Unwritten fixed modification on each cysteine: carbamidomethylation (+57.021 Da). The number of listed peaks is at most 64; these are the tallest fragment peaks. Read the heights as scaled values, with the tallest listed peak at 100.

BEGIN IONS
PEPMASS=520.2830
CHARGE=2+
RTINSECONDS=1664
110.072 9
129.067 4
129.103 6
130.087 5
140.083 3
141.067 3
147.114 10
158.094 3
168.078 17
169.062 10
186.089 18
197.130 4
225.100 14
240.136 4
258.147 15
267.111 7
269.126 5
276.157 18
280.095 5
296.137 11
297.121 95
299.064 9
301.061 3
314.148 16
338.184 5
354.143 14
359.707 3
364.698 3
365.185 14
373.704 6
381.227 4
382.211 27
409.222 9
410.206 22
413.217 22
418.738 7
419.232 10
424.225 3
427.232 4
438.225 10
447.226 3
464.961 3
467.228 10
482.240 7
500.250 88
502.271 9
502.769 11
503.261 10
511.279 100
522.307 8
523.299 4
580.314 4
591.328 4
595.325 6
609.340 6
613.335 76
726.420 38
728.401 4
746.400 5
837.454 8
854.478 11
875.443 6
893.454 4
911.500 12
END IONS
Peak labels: 147.114 y1 +K | 276.157 y2 +E | 413.217 y3 +H | 500.250 y4 +S | 613.335 y5 +I | 726.420 y6 +I | 854.478 y7 +Q | 911.500 y8 +G | 186.089 b2 +QG | 314.148 b3 +Q | 427.232 b4 +I | 893.454 b8 | 447.226 b8++ | 129.103 y1-H2O | 130.087 y1-NH3 | 258.147 y2-H2O | 482.240 y4-H2O | 595.325 y5-H2O | 837.454 y7-NH3 | 418.738 y7-H2O++ | 419.232 y7-NH3++ | 168.078 b2-H2O | 169.062 b2-NH3 | 296.137 b3-H2O | 297.121 b3-NH3 | 409.222 b4-H2O | 410.206 b4-NH3 | 522.307 b5-H2O | 609.340 b6-H2O | 746.400 b7-H2O | 373.704 b7-H2O++ | 875.443 b8-H2O | 438.225 b8-H2O++ | 158.094 a2 | 511.279 parent-H2O++ | 225.100 internal-SH | 267.111 internal-HE | 338.184 internal-ISH | 354.143 internal-SHE | 467.228 internal-ISHE | 110.072 imm H
Candidate sequences:
  QGQIISHEK (confident)
Formula: C44H74N14O15
Theoretical neutral mass: 1038.5458 Da
Share of listed intensity explained: 84%
Bond coverage: 8 of 8
Protein: Melanoma inhibitory activity protein 2 (MIA2, Q96PC5)
Location: 1058-1066
Organism: Homo sapiens
Measured neutral mass: 1038.551 Da

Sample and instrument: The sample was obtained from Homo sapiens. Frag. method: HCD.